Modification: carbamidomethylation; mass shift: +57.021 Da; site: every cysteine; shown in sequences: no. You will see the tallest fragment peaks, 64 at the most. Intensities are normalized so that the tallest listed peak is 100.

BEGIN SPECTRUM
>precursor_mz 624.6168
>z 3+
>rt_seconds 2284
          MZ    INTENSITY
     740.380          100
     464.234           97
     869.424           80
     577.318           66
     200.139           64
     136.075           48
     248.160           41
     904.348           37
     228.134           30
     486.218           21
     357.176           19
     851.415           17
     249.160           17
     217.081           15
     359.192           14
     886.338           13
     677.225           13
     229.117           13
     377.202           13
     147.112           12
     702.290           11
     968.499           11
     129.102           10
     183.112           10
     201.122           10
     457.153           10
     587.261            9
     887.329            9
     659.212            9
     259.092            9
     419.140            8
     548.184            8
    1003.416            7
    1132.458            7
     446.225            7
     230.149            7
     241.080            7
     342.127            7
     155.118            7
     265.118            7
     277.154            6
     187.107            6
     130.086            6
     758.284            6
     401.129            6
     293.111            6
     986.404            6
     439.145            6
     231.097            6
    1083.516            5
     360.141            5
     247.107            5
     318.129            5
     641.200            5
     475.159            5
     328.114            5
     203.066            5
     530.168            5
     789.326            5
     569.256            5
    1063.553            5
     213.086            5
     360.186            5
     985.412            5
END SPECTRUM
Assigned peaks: 147.112 is y1; 248.160 is y2; 377.202 is y3; 464.234 is y4; 577.318 is y5; 740.380 is y6; 869.424 is y7; 968.499 is y8; 1083.516 is y9; 228.134 is b2; 357.176 is b3; 486.218 is b4; 587.261 is b5; 702.290 is b6; 789.326 is b7; 904.348 is b8; 1003.416 is b9; 1132.458 is b10; 129.102 is y1-H2O; 130.086 is y1-NH3; 230.149 is y2-H2O; 359.192 is y3-H2O; 446.225 is y4-H2O; 851.415 is y7-H2O; 569.256 is b5-H2O; 886.338 is b8-H2O; 887.329 is b8-NH3; 985.412 is b9-H2O; 200.139 is a2; 183.112 is int. IS-H2O; 201.122 is int. IS; 203.066 is int. DS; 213.086 is int. ET-H2O; 217.081 is int. TD; 229.117 is int. VE; 231.097 is int. ET; 241.080 is int. EE-H2O; 249.160 is int. YI-CO; 259.092 is int. EE; 265.118 is int. EY-CO; 277.154 is int. YI; 293.111 is int. EY; 318.129 is int. SET; 342.127 is int. EET-H2O; 360.141 is int. EET; 419.140 is int. TDSD; 136.075 is immonium Y
Peptide matches: {"NIEETDSDVEYISETK": 0.99}
Modified residues: none
Monoisotopic mass: 1870.8320 Da
Precursor mass error: -1.8 ppm
Matched intensity: 89%
Source protein: MORC family CW-type zinc finger protein 1 (MORC1, Q86VD1)
Position in protein: 624-639
Protein's organism: Homo sapiens
Residues whose order the peaks leave open: N1-I2

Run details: Biological source: Homo sapiens. The proteins had been digested by trypsin. The spectra were recorded with HCD fragmentation.